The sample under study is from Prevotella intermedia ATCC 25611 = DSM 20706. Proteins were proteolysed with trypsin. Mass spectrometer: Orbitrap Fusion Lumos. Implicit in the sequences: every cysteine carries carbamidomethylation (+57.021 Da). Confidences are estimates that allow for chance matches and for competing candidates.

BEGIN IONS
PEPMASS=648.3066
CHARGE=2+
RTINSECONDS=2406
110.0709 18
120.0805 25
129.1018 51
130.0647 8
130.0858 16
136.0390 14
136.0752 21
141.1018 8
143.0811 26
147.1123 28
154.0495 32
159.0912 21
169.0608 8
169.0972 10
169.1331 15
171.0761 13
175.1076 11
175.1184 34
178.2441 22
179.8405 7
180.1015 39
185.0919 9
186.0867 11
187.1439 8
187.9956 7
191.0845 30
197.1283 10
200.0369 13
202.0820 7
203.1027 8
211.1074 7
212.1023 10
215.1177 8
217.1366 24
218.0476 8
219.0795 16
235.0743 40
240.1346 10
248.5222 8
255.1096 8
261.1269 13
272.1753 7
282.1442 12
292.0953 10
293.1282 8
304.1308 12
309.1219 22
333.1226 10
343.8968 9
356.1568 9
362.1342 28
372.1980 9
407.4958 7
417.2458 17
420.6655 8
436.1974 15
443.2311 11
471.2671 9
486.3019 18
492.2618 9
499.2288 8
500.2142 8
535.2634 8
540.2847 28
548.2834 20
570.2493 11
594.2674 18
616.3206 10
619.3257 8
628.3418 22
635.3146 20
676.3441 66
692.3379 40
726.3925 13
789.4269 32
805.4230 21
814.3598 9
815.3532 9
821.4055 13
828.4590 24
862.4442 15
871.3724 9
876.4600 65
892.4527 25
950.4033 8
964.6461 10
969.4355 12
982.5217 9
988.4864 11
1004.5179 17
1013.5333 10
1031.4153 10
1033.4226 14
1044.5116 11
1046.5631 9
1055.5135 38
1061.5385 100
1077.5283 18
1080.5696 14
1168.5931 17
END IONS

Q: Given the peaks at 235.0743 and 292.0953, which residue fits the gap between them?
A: The residue matching the gap of 57.0210 is glycine (G), residue mass 57.0215.

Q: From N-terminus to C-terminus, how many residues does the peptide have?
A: Its length is 12 residues.

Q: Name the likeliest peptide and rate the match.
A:
- SM(+15.99)GQSLGAMLER	0.99

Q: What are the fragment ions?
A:
* 175.12 = y1
* 417.25 = y3
* 548.28 = y4
* 619.33 = y5
* 676.34 = y6
* 789.43 = y7
* 876.46 = y8
* 1004.52 = y9
* 1061.54 = y10
* 235.07 = b2
* 292.10 = b3
* 1044.51 = y10-NH3
* 171.08 = b2-CH4SO
* 356.16 = b4-CH4SO
* 333.12 = internal-M(+15.99)GQ

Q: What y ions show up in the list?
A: y1, y3, y4, y5, y6, y7, y8, y9 and y10.

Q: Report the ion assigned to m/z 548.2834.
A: The peak at m/z 548.2834 is the ion y4, which here means the last 4 residues (MLER), charge 1+.

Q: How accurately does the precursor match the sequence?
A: The theoretical m/z is 648.3078, which gives an error of -1.8 ppm.

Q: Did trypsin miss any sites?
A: Zero.